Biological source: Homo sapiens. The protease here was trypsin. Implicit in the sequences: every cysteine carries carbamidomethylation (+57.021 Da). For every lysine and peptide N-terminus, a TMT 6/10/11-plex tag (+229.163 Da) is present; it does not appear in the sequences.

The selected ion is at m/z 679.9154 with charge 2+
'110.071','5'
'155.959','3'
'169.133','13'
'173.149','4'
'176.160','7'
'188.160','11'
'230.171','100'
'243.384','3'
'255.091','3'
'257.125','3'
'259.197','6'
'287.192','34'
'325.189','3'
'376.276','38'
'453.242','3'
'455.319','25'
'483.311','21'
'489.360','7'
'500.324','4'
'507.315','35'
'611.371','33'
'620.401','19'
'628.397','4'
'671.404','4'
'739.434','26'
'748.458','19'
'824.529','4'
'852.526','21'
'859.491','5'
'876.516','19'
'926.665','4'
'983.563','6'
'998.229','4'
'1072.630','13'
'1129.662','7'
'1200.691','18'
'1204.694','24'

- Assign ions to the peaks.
  230.171: tag ion, 257.125: int(QQ), 259.197: a1, 287.192: b1, 325.189: int(PVQ), 376.276: y1, 453.242: int(PVQQ), 455.319: a3, 483.311: b3, 507.315: y2, 611.371: b4, 620.401: y3, 671.404: parent-NH3^2, 739.434: b5, 748.458: y4, 859.491: y5-NH3, 876.516: y5, 983.563: b7, 1072.630: y7

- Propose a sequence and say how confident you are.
  - GPVQQIMK	firm, 99%